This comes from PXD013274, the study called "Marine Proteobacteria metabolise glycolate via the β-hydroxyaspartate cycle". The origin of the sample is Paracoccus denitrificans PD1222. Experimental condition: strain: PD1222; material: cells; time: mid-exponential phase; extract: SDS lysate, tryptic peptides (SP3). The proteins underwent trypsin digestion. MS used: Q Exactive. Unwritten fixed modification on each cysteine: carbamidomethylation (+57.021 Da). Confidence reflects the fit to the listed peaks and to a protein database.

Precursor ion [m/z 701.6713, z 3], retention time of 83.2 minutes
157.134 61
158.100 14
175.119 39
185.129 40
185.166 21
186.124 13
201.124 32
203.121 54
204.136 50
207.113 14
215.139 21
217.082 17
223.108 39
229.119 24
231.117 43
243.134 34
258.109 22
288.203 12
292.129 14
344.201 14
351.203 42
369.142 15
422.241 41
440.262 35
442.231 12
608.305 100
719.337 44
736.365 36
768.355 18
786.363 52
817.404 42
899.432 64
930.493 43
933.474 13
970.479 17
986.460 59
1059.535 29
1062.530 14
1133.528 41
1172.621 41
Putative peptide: ALSEQGAELAFSYQGEAFGK
Confidence in the match: 0.99
Alternatives: n/a
PTMs: none; Calculated mass: 2101.9956 Da; Mass error: -1.7 ppm; Share of listed intensity explained: 56%; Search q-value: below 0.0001; Species: Paracoccus denitrificans; Measured neutral mass: 2101.992 Da; Order not fixed by the main ion series: A1-L2, S3-E8, L9-A10, S12-Y13, G15-E16, G19-K20
Peak identities: 608.305 (y6); 157.134 (a2); 986.460 (y9); 786.363 (b8); 204.136 (y2); 719.337 (y7-NH3); 351.203 (y3); 1133.528 (y10); 422.241 (y4); 185.129 (b2); 736.365 (y7); 243.134 (int(EL)); 201.124 (int(LS)); 258.109 (int(EQ)); 215.139 (int(EL-CO)); 768.355 (b8-H2O); 970.479 (b10); 217.082 (int(SE)); 292.129 (int(YQ)); 186.124 (y2-H2O)